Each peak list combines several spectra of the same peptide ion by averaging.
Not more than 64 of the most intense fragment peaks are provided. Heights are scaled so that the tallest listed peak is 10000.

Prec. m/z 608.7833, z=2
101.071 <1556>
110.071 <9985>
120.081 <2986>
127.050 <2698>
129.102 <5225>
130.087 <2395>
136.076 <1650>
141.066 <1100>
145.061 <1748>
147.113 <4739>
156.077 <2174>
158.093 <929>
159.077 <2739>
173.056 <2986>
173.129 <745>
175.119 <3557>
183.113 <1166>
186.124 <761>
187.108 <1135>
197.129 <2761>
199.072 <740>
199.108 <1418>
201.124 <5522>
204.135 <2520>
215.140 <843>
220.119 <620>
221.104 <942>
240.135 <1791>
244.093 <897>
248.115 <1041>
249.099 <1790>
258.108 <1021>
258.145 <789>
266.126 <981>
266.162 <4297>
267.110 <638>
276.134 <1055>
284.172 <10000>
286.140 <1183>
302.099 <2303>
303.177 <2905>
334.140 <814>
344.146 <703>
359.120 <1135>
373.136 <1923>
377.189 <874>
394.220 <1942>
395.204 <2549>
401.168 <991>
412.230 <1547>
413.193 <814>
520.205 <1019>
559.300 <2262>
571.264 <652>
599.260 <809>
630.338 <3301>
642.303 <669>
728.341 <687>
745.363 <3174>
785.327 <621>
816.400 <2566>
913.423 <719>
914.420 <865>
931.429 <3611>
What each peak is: 147.113 = y1+, 284.172 = y2+, 412.230 = y3+, 559.300 = y4+, 630.338 = y5+, 745.363 = y6+, 816.400 = y7+, 931.429 = y8+, 173.056 = b2+, 286.140 = b3+, 401.168 = b4+, 129.102 = y1-H2O+, 130.087 = y1-NH3+, 266.162 = y2-H2O+, 394.220 = y3-H2O+, 395.204 = y3-NH3+, 728.341 = y6-NH3+, 913.423 = y8-H2O+, 571.264 = y10-H2O++, 145.061 = a2+, 258.145 = a3+, 258.108 = int. AN(deam)A, 266.126 = int. QH, 276.134 = int. FQ, 302.099 = int. DAN(deam), 334.140 = int. N(deam)AF, 344.146 = int. DID, 373.136 = int. DAN(deam)A, 413.193 = int. FQH, 101.071 = imm(Q), 110.071 = imm(H), 120.081 = imm(F)
Putative peptide: GDIDAN(deam)AFQHK (0.99)
Molecular formula: C52H77N15O19
Theoretical neutral mass: 1215.5520 Da
Intensity explained: 62%
From protein: D-methionine-binding lipoprotein MetQ (metQ, P28635)
Taxon: Escherichia coli
Residues the ladder does not order: G1-D2

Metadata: The specimen is from Escherichia coli. MS/MS fragmentation: HCD.